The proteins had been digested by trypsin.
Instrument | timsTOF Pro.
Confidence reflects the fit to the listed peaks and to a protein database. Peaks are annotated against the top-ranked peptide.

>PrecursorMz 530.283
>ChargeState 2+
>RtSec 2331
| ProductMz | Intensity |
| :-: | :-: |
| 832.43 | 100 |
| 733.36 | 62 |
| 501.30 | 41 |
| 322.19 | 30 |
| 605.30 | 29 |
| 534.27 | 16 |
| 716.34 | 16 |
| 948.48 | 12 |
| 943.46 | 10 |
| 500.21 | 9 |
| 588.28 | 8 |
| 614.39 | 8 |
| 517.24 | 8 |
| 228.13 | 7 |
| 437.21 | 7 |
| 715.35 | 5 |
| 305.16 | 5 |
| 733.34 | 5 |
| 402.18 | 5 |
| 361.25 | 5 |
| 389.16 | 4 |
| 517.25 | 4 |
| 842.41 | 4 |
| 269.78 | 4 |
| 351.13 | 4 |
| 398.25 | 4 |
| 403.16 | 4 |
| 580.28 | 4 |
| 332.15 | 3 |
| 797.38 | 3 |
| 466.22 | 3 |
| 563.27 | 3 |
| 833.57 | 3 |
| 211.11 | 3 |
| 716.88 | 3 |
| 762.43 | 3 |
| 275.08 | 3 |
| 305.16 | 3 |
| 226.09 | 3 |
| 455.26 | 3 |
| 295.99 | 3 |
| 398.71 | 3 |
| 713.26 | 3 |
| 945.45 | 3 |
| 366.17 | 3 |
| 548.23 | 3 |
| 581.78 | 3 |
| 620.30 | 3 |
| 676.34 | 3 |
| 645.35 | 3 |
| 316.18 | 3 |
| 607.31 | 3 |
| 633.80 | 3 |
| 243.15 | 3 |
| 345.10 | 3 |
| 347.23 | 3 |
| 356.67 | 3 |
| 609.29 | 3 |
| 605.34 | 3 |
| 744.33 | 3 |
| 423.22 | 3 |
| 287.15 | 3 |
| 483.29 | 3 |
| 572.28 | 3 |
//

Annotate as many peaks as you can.
m/z 322.19: y2
m/z 437.21: y3
m/z 534.27: y4
m/z 605.30: y5
m/z 733.36: y6
m/z 832.43: y7
m/z 228.13: b2
m/z 455.26: b4
m/z 305.16: y2-NH3
m/z 517.24: y4-NH3
m/z 588.28: y5-NH3
m/z 715.35: y6-H2O
m/z 716.34: y6-NH3
m/z 943.46: y8-NH3
m/z 211.11: b2-NH3
m/z 605.34: b6-H2O

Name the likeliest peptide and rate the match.
VQVQAPDFR
Posterior probability: 99%

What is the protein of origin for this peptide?
Contactin-3 (LOC113055210, A0A6P6KXP4, Carassius auratus), residues 411 to 419 (other genes whose proteins hold it: 49).

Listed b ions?
b2 and b4.